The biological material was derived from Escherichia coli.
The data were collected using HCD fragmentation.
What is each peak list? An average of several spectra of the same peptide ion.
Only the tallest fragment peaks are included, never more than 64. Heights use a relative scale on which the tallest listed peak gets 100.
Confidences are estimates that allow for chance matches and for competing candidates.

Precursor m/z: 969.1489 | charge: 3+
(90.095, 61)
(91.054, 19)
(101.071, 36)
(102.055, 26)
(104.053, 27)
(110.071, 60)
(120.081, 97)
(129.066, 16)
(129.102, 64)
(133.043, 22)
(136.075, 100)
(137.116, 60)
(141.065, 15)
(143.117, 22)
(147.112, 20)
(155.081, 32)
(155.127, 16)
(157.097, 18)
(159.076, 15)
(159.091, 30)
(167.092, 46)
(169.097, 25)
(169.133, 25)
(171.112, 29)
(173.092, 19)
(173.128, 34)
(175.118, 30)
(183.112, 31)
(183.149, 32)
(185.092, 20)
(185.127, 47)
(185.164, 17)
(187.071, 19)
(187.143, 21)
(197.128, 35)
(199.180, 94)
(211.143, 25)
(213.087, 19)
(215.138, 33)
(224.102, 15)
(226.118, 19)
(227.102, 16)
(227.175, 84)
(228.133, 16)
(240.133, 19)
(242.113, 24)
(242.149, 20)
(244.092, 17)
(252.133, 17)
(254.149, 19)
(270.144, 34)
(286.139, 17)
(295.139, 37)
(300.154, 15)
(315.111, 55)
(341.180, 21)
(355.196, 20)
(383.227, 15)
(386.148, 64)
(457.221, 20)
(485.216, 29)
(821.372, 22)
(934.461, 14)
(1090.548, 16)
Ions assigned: 147.112: y(1)+ +K; 821.372: y(6)+; 934.461: y(7)+ +L; 1090.548: y(9)+ +GV; 227.175: b(2)+ +IL; 129.102: y(1)-H2O+; 159.091: y(3)-H2O++; 199.180: a(2)+; 286.139: int IDG; 457.221: int VEID; 102.055: imm(E); 104.053: imm(M); 110.071: imm(H); 136.075: imm(Y)
Assignment: ILLSS(cam)MPGCAVTEVEIDGVLH(cam)EYSTK
Conf.: weak, 45%
Lower-ranked matches: ILLSS(cam)MPGCAVTEVEIDGVLHE(cam)YSTK (very weak, 10%)
Too few site-determining ions to place the modification firmly.